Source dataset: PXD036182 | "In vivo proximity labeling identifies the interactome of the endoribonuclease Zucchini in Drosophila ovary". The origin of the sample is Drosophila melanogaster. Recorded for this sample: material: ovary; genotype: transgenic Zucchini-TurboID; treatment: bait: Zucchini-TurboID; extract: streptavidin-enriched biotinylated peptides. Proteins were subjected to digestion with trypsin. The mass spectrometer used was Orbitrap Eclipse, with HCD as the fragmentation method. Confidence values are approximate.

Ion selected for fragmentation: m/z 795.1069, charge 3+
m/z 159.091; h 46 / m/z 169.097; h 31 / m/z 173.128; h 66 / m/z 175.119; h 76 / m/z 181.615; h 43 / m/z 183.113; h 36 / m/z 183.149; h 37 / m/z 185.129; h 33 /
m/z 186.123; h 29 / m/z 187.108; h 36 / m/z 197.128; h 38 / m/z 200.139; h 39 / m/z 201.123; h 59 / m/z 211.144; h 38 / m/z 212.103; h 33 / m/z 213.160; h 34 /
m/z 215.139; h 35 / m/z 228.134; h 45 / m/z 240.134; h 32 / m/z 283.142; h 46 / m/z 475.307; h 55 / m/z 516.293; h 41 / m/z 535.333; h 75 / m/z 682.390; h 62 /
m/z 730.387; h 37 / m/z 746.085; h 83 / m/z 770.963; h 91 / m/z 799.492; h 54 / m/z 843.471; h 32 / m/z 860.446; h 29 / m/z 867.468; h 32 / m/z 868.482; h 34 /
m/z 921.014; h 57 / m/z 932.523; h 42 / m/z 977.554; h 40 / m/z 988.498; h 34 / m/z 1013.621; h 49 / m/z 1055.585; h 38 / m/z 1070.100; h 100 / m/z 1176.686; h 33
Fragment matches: 175.119 [y1], 516.293 [y4], 860.446 [y7], 770.963 [y13^2], 921.014 [y16^2], 977.554 [y17^2], 1070.100 [y19^2], 746.085 [y20^3], 283.142 [internal PGQ]
Proposed peptides:
1) FPGQLNADLRKLAVNMVPFPR (confidence 90%)
Mods: none | Molecular formula: C109H175N31O27S | Theoretical neutral mass: 2382.2994 Da | Matched intensity: 30% | Cleavages seen: 8 of 20 | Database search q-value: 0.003 | Measured neutral mass: 2382.299 Da